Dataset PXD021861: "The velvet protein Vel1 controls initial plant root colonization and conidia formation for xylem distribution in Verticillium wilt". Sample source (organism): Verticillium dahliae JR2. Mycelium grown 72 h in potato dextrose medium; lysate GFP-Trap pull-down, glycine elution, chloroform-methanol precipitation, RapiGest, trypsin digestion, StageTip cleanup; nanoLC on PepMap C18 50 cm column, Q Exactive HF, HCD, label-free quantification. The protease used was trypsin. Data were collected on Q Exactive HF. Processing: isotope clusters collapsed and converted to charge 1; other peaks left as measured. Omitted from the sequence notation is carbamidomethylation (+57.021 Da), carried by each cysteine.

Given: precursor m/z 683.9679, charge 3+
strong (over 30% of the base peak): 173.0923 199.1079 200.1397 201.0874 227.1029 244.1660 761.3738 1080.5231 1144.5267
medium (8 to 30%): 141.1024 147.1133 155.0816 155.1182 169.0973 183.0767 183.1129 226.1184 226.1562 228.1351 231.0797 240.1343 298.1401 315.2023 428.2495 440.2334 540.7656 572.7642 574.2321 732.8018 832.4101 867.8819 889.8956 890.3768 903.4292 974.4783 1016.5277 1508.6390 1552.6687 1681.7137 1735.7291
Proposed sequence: EAAPEATEAPAAAASTEEAPK with a calcium ion in place of two protons (+37.947 Da); the site is not settled, 0.90
Protein's organism: Verticillium dahliae
Fragment assignments:
ion	m/z
y1	147.1133
y2	244.1660
y3	315.2023
y7	761.3738
y8	832.4101
y9	903.4292
y10	974.4783
y16	1552.6687
y17	1681.7137
y18²⁺	889.8956
b2	201.0874
b18	1735.7291
y2-H2O	226.1562
y15-NH3²⁺	732.8018
b2-H2O	183.0767
a2	173.0923
internal-AP-CO	141.1024
internal-AP	169.0973
internal-PE-CO	199.1079
internal-PE	227.1029
internal-AAP	240.1343
internal-APE	298.1401